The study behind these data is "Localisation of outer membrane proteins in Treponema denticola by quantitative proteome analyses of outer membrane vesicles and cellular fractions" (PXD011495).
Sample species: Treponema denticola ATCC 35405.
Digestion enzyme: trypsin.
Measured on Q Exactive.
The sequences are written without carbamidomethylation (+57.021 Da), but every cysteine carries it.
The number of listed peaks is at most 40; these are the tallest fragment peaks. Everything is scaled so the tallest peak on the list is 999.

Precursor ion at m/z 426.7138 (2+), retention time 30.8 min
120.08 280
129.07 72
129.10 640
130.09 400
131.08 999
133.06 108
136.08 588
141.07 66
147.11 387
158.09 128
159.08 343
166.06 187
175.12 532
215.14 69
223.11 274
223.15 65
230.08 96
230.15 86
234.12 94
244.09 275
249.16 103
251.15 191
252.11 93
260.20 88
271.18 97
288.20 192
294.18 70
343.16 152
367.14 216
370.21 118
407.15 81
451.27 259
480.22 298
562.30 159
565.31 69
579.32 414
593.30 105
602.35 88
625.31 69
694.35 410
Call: SADQYLR
Conf.: almost certain
Molecular formula: C36H57N11O13
Theoretical neutral mass: 851.4137 Da
Error: -0.8 ppm
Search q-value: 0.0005
Protein match: AAA-ATPase-like domain-containing protein (TDE_2519, Q73JW8)
Position in protein: 190-196
Species: Treponema denticola
Peak identities:
120.08 280 ?
129.07 72 ?
129.10 640 ?
130.09 400 ?
131.08 999 a2
133.06 108 ?
136.08 588 immonium Y
141.07 66 b2-H2O
147.11 387 ?
158.09 128 y1-NH3
159.08 343 b2
166.06 187 ?
175.12 532 y1
215.14 69 ?
223.11 274 ?
223.15 65 ?
230.08 96 ?
230.15 86 ?
234.12 94 ?
244.09 275 int DQ
249.16 103 ?
251.15 191 ?
252.11 93 ?
260.20 88 ?
271.18 97 y2-NH3
288.20 192 y2
294.18 70 ?
343.16 152 ?
367.14 216 ?
370.21 118 ?
407.15 81 int DQY
451.27 259 y3
480.22 298 ?
562.30 159 y4-NH3
565.31 69 ?
579.32 414 y4
593.30 105 ?
602.35 88 ?
625.31 69 ?
694.35 410 y5